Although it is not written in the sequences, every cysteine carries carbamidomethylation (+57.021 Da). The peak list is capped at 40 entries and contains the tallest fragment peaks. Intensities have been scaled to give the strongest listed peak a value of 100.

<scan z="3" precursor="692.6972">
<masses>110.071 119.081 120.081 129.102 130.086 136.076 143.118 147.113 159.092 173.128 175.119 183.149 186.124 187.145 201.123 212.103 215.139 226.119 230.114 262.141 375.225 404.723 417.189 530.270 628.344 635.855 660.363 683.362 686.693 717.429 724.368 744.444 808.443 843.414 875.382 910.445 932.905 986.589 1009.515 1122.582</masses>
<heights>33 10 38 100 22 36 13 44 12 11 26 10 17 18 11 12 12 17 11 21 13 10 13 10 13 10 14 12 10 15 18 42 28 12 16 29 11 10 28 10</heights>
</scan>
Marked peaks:
175.119,y1 +R
808.443,y6
404.723,y6 2+
683.362,b13 2+
744.444,y6-CH4SO
417.189,b4-H2O
530.270,b5-H2O
686.693,p-H2O 3+
110.071,immonium H
120.081,immonium F
136.076,immonium Y
Candidate sequences:
1. EPAHLMSLFGGKPM[Oxidation]IIYR: possible
Precursor neutral mass: 2075.070 Da

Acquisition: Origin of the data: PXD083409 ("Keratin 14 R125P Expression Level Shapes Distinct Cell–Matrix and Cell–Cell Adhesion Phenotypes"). Species of origin: Homo sapiens. The study asks how the expression level of the dominant keratin 14 R125P mutation, which causes epidermolysis bullosa simplex, reshapes the adhesome and matrisome. Integrin adhesion complexes were isolated from isogenic human keratinocyte lines expressing defined ratios of wild-type and mutant K14 and quantified by label-free spectral-count proteomics. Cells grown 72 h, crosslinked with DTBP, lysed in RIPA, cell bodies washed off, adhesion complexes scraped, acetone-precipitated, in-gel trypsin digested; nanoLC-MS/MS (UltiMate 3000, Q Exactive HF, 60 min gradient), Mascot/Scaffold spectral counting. Experimental condition: material: integrin adhesion complexes from keratinocytes; time: 72 h culture; extract: DTBP-crosslinked integrin adhesion complex isolation, in-gel trypsin digestion. Digestion: trypsin. Data acquired on Q Exactive HF.